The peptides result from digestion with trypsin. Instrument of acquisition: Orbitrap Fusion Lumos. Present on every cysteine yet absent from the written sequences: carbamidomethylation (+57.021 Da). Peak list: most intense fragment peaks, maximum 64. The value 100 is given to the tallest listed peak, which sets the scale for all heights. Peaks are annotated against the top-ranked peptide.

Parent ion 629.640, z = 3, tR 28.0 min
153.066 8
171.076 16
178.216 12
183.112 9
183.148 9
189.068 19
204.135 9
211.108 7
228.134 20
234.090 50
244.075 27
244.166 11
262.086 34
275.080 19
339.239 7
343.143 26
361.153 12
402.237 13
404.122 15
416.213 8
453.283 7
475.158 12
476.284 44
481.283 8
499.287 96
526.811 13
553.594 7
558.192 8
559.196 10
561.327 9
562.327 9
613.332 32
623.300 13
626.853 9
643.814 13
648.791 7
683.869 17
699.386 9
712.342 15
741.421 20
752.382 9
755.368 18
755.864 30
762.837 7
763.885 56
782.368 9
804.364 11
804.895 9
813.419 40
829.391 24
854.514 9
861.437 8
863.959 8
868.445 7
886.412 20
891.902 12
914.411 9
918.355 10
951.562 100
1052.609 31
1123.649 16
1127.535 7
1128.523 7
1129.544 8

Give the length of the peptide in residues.
Peptide length = 17 residues.

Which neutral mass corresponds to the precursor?
The m/z less the proton mass (1.00728), all multiplied by 3, is 1885.898 Da.

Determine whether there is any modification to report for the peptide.
Nope.

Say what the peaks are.
- 204.135: y2
- 234.090: a2
- 244.075: b2-H2O
- 262.086: b2
- 275.080: internal-CN
- 339.239: internal-PIK
- 343.143: b3-H2O
- 361.153: b3
- 402.237: y4
- 404.122: internal-CNE
- 453.283: internal-PIKN
- 475.158: internal-CNEA
- 476.284: y9²⁺
- 499.287: y5
- 526.811: y10²⁺
- 562.327: y11²⁺
- 613.332: y6
- 626.853: y12²⁺
- 683.869: y13²⁺
- 741.421: y7
- 755.368: y14-NH3²⁺
- 755.864: y14-NH3²⁺ iso1
- 763.885: y14²⁺
- 813.419: y15²⁺
- 854.514: y8
- 951.562: y9
- 1052.609: y10
- 1123.649: y11

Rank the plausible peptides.
CTVCNEATPIKNPPTGK
How sure: very strong